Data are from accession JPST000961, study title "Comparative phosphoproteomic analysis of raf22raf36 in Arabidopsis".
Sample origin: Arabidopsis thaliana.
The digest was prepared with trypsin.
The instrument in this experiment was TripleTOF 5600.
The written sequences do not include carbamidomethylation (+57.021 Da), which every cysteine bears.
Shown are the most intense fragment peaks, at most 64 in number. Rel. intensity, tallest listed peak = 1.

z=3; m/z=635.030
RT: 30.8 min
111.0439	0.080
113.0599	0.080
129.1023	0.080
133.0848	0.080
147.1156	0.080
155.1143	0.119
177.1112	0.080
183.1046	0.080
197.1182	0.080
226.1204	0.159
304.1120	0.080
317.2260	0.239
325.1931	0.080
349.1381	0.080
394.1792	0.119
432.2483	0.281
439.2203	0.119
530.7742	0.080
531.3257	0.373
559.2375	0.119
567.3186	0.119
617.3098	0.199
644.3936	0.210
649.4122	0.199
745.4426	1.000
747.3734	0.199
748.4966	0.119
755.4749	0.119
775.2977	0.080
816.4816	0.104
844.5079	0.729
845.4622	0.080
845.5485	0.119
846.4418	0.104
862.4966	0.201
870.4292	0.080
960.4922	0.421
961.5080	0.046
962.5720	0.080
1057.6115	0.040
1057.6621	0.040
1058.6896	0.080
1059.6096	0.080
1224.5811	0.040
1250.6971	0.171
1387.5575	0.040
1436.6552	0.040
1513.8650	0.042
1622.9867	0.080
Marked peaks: 129.1023 [y1-H2O]; 147.1156 [y1]; 394.1792 [b3]; 432.2483 [y4]; 644.3936 [y6]; 649.4122 [b6-H3PO4]; 745.4426 [y7]; 747.3734 [b6]; 844.5079 [y8]; 846.4418 [b7]; 960.4922 [b8]; 1057.6115 [y10]; 1622.9867 [y15]
Interpretation: S(+79.97)IIKPQVNVVTIVDGLK
Confidence: 0.99
Close rivals: n/a
Modifications: phosphorylation on S1
Calculated mass: 1902.0591 Da
Cleavages seen: 10 of 16
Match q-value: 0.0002
Order not shown by the fragments: S1-I2, K4-Q6, I12-V13, D14-L16